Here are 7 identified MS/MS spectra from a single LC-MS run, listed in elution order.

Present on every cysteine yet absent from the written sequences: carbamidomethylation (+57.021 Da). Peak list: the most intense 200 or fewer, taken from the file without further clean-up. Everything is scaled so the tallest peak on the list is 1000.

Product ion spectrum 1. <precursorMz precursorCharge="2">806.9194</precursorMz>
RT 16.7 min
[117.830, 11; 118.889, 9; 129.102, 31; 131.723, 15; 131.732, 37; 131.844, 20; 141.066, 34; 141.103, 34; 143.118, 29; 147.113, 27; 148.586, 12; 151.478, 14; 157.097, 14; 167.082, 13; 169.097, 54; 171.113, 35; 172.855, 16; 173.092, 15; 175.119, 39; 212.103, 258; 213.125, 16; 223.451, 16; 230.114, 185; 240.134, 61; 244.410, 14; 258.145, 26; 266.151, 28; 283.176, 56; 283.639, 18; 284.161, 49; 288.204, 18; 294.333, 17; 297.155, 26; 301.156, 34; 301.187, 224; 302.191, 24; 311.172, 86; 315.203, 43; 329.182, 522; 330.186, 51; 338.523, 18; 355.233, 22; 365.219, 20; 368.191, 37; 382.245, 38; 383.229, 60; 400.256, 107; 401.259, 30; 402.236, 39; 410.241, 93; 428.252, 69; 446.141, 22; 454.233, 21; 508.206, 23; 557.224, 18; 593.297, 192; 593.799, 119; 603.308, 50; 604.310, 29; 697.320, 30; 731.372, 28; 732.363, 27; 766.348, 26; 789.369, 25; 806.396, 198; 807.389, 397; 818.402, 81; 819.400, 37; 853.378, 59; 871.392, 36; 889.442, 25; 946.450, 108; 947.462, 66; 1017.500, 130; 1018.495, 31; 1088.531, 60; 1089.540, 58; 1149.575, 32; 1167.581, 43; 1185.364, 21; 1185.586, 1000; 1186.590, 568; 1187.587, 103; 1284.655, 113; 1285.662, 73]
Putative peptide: GTAVVPAAGASQGGSSPAK
Reliability: 0.99
Competing matches: n/a
Elemental formula: C67H113N21O25 | Neutral mass: 1611.824 Da
Assigned peaks:
y1	147.11
y3	315.20
y4	402.24
y7	603.31
y8	731.37
y9	818.40
y10	889.44
y11	946.45
y12	1017.50
y13	1088.53
y14	1185.59
y14²⁺	593.30
y15	1284.66
b3	230.11
b4	329.18
b5	428.25
y1-H2O	129.10
y14-H2O	1167.58
b2-H2O	141.07
b3-H2O	212.10
b4-H2O	311.17
b5-H2O	410.24
a4	301.19
a5	400.26
int PA-CO	141.10
int AV-CO	143.12
int PA	169.10
int AV	171.11
int TA	173.09
int PAA	240.13
int PAAG	297.16
int PAAGA	368.19
a4+i	302.19
b4+i	330.19
a5+i	401.26
y14²⁺+i	593.80
y7+i	604.31
y9+i	819.40
y12+i	1018.50
y13+i	1089.54
y14+i	1186.59
y14+2i	1187.59
y15+i	1285.66

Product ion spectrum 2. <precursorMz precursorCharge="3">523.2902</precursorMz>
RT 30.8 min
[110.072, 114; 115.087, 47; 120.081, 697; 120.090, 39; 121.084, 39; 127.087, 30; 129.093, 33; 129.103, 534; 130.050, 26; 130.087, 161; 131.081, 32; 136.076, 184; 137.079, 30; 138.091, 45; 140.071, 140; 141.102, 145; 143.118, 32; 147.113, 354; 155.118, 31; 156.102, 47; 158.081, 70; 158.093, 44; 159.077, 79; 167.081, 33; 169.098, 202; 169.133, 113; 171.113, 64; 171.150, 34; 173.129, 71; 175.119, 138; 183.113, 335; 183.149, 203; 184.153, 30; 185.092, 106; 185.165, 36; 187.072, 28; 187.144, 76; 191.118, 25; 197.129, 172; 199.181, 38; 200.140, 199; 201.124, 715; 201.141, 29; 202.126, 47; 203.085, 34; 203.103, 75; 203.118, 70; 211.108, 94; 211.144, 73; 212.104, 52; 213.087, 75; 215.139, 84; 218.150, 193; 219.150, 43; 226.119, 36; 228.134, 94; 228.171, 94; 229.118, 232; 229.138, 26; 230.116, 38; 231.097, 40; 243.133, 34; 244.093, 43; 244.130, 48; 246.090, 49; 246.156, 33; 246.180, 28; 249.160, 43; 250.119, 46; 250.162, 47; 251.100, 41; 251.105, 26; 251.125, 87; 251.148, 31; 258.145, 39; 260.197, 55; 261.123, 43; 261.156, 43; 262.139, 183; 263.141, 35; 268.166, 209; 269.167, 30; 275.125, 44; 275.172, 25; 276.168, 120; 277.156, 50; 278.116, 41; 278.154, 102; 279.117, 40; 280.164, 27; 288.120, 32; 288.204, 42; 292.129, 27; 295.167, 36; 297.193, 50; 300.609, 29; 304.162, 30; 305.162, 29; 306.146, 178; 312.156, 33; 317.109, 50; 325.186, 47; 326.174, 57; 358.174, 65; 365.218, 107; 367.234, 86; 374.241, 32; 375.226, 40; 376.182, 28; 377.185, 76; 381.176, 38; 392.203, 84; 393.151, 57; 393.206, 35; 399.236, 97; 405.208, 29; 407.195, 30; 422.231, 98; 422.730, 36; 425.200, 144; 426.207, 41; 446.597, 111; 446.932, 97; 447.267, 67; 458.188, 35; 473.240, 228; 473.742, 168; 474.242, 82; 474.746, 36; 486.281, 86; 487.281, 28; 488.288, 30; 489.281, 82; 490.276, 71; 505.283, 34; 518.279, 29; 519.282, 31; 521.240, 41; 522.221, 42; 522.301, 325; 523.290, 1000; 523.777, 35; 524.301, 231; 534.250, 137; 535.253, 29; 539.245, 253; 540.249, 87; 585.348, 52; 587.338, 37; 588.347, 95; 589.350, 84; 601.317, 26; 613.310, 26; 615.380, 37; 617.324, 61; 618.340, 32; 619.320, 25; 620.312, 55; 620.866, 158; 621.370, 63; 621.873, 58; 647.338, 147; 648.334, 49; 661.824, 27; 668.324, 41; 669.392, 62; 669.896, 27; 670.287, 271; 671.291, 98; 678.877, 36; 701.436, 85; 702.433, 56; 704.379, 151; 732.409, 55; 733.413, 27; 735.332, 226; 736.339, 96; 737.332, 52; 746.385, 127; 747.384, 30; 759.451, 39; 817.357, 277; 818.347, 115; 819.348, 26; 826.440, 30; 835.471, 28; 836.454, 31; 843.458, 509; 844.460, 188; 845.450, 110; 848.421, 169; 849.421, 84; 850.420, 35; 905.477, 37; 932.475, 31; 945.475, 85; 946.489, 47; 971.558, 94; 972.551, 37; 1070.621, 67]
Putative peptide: ETPAVVKPVIEETR
Reliability: 0.90
Competing matches: n/a
Elemental formula: C69H118N18O23 | Neutral mass: 1566.849 Da
Assigned peaks:
y1	175.12
y2	276.17
y3	405.21
y4	534.25
y5	647.34
y7	843.46
y7²⁺	422.23
y8	971.56
y8²⁺	486.28
y9	1070.62
y10²⁺	585.35
y11²⁺	620.87
y12²⁺	669.39
y12³⁺	446.60
b2	231.10
y1-NH3	158.09
y7-NH3	826.44
b2-H2O	213.09
b4-H2O	381.18
a2	203.10
y7²⁺+i	422.73
y12³⁺+i	446.93
y12³⁺+2i	447.27
y4+i	535.25
y11²⁺+i	621.37
y11²⁺+2i	621.87
y12²⁺+i	669.90
y7+i	844.46

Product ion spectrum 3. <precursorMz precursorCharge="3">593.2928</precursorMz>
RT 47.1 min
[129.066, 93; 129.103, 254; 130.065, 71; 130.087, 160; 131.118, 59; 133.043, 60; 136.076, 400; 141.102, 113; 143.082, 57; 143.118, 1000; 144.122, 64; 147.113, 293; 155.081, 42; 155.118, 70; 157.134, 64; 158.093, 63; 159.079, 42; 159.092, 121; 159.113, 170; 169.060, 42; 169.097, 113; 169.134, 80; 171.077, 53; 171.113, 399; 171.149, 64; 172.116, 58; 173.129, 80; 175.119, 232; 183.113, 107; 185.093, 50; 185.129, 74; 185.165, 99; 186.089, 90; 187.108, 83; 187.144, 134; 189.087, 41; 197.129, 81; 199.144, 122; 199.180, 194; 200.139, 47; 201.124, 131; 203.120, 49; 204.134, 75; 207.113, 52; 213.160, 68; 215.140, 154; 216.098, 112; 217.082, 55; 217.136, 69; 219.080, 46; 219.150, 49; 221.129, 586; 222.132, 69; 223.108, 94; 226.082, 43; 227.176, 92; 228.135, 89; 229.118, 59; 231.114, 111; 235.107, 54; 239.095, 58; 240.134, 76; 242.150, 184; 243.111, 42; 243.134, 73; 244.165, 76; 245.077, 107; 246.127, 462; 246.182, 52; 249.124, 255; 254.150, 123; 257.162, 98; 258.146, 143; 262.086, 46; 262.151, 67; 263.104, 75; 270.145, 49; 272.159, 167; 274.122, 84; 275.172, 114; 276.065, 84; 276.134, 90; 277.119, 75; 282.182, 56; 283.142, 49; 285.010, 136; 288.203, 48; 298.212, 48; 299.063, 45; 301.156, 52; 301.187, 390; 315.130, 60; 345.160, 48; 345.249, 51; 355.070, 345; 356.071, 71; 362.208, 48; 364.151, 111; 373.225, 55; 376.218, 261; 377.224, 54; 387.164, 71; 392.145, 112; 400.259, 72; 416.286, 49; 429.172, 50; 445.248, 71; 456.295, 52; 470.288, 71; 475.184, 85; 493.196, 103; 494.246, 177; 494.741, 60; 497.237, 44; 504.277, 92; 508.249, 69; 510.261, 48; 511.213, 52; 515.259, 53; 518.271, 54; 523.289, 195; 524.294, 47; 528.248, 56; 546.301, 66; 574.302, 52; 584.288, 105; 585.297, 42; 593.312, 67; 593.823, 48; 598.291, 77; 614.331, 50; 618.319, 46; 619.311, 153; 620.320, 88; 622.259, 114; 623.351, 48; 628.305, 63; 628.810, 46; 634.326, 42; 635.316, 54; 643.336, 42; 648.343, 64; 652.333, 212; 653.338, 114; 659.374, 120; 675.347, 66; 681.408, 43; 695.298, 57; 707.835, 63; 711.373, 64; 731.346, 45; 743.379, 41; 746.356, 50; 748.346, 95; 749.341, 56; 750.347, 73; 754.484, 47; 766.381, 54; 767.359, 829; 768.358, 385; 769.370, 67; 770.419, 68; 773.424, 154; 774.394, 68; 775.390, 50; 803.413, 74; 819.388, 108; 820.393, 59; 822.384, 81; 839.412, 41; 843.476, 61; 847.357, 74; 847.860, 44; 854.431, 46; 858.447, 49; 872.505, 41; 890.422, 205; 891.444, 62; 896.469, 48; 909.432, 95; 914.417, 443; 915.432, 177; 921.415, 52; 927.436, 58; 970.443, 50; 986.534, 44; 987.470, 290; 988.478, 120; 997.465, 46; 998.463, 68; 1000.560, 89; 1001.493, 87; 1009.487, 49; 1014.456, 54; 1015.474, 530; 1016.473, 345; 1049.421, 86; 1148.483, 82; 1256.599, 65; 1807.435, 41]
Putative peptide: GAAGSTVFVPAAEDIESR picked at isotope +1
Reliability: 0.90
Competing matches: n/a
Elemental formula: C76H121N21O28 | Neutral mass: 1776.857 Da (M+1 peak)
Assigned peaks:
y1	175.12
y2	262.15
y4	504.28
y5	619.31
y6	748.35
y7	819.39
y8	890.42
y9	987.47
y9²⁺	494.25
b2	129.07
y1-NH3	158.09
y5-H2O²⁺	301.16
y9-NH3	970.44
y5+i	620.32
y7+i	820.39
y9+i	988.48

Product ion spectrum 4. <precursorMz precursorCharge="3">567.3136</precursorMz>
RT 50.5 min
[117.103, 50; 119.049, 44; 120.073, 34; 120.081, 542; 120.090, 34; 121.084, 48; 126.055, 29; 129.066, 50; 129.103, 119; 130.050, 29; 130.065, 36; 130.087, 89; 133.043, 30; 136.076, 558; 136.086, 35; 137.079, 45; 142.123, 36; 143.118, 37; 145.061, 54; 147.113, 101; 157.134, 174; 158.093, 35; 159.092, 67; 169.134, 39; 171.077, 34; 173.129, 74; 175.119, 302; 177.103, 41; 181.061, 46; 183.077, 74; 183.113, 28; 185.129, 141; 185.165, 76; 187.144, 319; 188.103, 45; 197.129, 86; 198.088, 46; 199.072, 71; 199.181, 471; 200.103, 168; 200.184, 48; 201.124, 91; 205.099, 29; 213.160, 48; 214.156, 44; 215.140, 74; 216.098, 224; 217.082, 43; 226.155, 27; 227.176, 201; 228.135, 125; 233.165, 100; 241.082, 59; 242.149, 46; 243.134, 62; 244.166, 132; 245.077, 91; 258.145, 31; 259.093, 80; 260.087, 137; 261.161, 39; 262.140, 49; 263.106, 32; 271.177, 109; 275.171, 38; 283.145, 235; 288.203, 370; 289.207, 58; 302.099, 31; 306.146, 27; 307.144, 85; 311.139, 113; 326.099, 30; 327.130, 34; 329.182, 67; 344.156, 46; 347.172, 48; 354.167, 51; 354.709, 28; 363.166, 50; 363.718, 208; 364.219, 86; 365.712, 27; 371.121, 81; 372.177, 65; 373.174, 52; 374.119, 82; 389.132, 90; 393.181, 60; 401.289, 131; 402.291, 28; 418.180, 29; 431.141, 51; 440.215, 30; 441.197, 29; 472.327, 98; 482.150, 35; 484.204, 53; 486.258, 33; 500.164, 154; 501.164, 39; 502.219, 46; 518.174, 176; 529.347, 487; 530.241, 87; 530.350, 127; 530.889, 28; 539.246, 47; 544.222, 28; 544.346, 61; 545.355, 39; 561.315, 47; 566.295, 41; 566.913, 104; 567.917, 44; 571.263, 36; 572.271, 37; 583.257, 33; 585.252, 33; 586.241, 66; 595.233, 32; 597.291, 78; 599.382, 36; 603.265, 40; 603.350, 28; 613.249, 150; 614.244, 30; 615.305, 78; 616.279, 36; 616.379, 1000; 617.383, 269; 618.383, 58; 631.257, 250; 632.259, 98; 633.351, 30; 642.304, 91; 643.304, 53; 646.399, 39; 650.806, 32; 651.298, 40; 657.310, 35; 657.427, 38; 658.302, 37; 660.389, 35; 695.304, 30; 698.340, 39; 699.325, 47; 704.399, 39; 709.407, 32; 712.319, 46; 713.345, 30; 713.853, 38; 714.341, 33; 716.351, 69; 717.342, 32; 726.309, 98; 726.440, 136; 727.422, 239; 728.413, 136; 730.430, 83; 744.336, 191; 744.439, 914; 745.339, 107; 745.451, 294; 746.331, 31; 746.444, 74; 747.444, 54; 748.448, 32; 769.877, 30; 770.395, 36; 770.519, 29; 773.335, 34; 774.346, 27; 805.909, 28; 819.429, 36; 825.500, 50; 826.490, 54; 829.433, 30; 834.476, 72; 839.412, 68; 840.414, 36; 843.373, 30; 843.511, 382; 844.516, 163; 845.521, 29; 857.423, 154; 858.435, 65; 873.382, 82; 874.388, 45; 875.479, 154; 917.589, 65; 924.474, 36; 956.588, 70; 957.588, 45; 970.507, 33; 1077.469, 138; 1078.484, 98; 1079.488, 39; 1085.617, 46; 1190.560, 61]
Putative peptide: LLSGDEEIVQSGAIIR
Reliability: 0.99
Competing matches: n/a
Elemental formula: C73H126N20O26 | Neutral mass: 1698.919 Da
Assigned peaks:
y1	175.12
y2	288.20
y3	401.29
y4	472.33
y5	529.35
y6	616.38
y7	744.44
y8	843.51
y9	956.59
b2	227.18
b5	486.26
b6	615.31
b7	744.34
b8	857.42
y1-NH3	158.09
y2-NH3	271.18
y7-H2O²⁺	363.72
y8-H2O	825.50
y8-NH3	826.49
b6-H2O	597.29
b8-H2O	839.41
a2	199.18
a7	716.35
a8	829.43
prec-H2O³⁺	561.32
int GA	129.07
int SG	145.06
int AI-CO	157.13
int LS-CO	173.13
int LS-H2O	183.11
int AI	185.13
int IV-CO	185.17
int QS-CO	188.10
int QS-H2O	198.09
int LS	201.12
int IV	213.16
int EI-CO	215.14
int QS	216.10
int DE-CO	217.08
int VQ	228.14
int EE-H2O	241.08
int GAI	242.15
int EI	243.13
int DE	245.08
int LSG	258.15
int EE	259.09
int SGD	260.09
int GDE	302.10
int SGAI	329.18
int QSGA	344.16
int EEI-H2O	354.17
int EEI	372.18
int LSGD	373.17
int DEE	374.12
int SGDE	389.13
int GDEE	431.14
a2+i	200.18
y2+i	289.21
y7-H2O²⁺+i	364.22
y3+i	402.29
y5+i	530.35
y6+i	617.38
y6+2i	618.38
b7+i	745.34
b8-H2O+i	840.41
y8+i	844.52
y8+2i	845.52
y9+i	957.59

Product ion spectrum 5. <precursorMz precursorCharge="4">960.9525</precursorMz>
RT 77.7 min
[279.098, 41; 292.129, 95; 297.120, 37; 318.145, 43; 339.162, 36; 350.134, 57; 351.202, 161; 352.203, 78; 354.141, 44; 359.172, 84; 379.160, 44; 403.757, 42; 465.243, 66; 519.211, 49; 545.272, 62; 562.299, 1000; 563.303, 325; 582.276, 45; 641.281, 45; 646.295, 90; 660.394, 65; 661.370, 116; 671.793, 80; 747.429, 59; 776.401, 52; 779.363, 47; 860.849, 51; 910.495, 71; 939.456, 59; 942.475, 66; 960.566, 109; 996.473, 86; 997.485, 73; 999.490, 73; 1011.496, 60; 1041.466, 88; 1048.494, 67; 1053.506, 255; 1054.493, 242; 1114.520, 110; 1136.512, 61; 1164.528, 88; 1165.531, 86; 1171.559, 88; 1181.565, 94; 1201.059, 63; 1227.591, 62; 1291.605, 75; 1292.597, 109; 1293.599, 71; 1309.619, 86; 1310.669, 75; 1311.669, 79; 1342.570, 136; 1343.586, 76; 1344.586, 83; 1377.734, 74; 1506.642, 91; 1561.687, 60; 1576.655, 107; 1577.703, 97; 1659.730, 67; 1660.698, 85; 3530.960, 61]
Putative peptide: LTYQSFPNLLFHCESEDYATIQQGGYDVPNFGK picked at isotope +2
Reliability: 0.85
Competing matches: n/a
Elemental formula: C174H248N42O55S | Neutral mass: 3839.781 Da (M+2 peak)
Assigned peaks:
y3	351.20
y4	465.24
y5	562.30
y6	661.37
y7	776.40
y8	939.46
y9	996.47
y10	1053.51
y11	1181.57
y12	1309.62
b17²⁺	1041.47
y5-NH3	545.27
y11-NH3	1164.53
y11-H2O²⁺	582.28
y12-H2O	1291.61
y12-NH3	1292.60
y12-H2O²⁺	646.30
int DY	279.10
int YQ	292.13
int DYA	350.13
int FPN	359.17
int YQS	379.16
y3+i	352.20
y5+i	563.30
y9+i	997.49
y11-NH3+i	1165.53
y12-NH3+i	1293.60

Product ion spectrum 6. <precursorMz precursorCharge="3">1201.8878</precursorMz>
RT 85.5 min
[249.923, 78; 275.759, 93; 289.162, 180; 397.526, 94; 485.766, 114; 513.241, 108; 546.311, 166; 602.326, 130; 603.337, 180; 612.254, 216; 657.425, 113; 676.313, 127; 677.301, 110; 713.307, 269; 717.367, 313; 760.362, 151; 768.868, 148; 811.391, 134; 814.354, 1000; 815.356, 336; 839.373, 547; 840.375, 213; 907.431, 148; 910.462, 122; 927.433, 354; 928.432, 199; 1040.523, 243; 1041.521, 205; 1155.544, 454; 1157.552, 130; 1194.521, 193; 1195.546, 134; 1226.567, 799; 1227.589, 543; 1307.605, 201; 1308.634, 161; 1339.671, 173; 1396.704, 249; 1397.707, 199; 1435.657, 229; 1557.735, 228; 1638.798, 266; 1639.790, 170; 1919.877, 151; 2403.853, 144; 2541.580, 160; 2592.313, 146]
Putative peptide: FVEHYYPGSNLQTFFESCGIADLITTCYGGR picked at isotope +1
Reliability: 0.99
Competing matches: n/a
Elemental formula: C162H232N40O50S2 | Neutral mass: 3602.642 Da (M+1 peak)
Assigned peaks:
y3	289.16
y5	612.25
y6	713.31
y7	814.35
y8	927.43
y9	1040.52
y10	1155.54
y11	1226.57
y12	1339.67
y13	1396.70
y17	1919.88
b4	513.24
b5	676.31
b6	839.37
b10	1194.52
b11	1307.61
b12	1435.66
b13²⁺	768.87
b15-NH3²⁺	907.43
prec-H2O³⁺	1195.55
y7+i	815.36
b6+i	840.38
y8+i	928.43
y9+i	1041.52
y13+i	1397.71

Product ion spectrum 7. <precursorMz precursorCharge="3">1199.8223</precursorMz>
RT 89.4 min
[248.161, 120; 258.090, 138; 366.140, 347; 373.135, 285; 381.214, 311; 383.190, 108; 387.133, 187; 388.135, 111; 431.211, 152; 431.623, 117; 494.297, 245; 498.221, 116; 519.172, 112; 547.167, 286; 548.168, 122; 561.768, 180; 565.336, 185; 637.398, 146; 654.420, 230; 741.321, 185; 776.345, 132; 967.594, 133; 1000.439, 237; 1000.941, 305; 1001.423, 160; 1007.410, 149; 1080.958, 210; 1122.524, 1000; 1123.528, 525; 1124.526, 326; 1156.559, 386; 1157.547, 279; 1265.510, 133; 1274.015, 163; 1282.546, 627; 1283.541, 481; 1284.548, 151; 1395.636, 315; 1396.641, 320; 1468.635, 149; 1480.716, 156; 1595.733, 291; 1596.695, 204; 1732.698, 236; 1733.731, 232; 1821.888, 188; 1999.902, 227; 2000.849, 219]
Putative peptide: DQEWSLMCPCECPGLDDCWGEEFEALYAK picked at isotope +2
Reliability: 0.90
Competing matches: n/a
Elemental formula: C154H219N37O53S5 | Neutral mass: 3596.445 Da (M+2 peak)
Assigned peaks:
y3	381.21
y4	494.30
y5	565.34
y10	1156.56
y14	1732.70
y17	1999.90
y17²⁺	1000.44
b3	373.14
b6-H2O	741.32
int PGLD	383.19
int PCE	387.13
int PGLDD	498.22
int CPCE	547.17
int CPCE+i	548.17
y17²⁺+i	1000.94

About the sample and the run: Digest: trypsin. Fragmentation was done with HCD.